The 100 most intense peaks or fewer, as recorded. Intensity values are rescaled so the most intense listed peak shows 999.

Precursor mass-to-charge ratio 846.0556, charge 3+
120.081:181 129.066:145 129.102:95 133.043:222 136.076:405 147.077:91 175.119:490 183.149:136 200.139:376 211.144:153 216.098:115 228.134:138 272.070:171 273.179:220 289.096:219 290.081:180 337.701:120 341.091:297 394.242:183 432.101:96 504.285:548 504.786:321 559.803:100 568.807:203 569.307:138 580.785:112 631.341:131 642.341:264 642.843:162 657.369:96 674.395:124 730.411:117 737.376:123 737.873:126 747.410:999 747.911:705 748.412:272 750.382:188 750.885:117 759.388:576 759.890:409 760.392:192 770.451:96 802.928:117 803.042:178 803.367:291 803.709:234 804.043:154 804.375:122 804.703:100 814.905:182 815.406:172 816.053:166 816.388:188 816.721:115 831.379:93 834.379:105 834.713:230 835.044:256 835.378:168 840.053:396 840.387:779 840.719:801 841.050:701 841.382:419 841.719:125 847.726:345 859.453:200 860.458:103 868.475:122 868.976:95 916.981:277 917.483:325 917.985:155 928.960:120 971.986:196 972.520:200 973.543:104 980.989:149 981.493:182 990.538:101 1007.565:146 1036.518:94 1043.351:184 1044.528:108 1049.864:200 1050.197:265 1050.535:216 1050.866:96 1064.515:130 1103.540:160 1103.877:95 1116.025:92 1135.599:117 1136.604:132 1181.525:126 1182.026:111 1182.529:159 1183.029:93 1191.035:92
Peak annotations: {"175.119": "y1", "273.179": "y4++", "674.395": "y5", "337.701": "y5++", "394.242": "y6++", "1007.565": "y8", "504.285": "y8++", "1136.604": "y9", "568.807": "y9++", "642.341": "y10++", "747.410": "y12++", "868.475": "y14++", "1044.528": "y17++", "803.367": "y19+++", "289.096": "b2", "1043.351": "b8", "1181.525": "b19++", "657.369": "y5-NH3", "770.451": "y6-NH3", "990.538": "y8-NH3", "559.803": "y9-H2O++", "802.928": "y13-H2O++", "916.981": "y15-NH3++", "1116.025": "y18-NH3++", "272.070": "b2-NH3", "432.101": "b3-NH3", "840.053": "p-H2O+++", "840.387": "p-NH3+++", "183.149": "internal-PL-CO", "200.139": "internal-NL-CO", "211.144": "internal-PL", "228.134": "internal-NL", "120.081": "imm F", "133.043": "imm C(cam)", "136.076": "imm Y", "504.786": "y8++ iso1", "569.307": "y9++ iso1", "642.843": "y10++ iso1", "747.911": "y12++ iso1", "748.412": "y12++ iso2", "840.719": "p-NH3+++ iso1", "841.050": "p-NH3+++ iso2", "841.382": "p-NH3+++ iso3", "868.976": "y14++ iso1", "917.483": "y15-NH3++ iso1", "917.985": "y15-NH3++ iso2", "1182.026": "b19++ iso1", "1182.529": "b19++ iso2", "1183.029": "b19++ iso3"}
Putative IDs:
* QC(cam)C(cam)ESNLEPLFEGYIETLRR, carrying a sodium ion in place of a proton (+21.982 Da) at an undetermined site	good

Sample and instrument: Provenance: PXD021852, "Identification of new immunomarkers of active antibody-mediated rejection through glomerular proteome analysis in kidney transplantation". The sample was sourced from Homo sapiens. The proteins were cleaved with trypsin. Analysis was carried out on Orbitrap Fusion Lumos.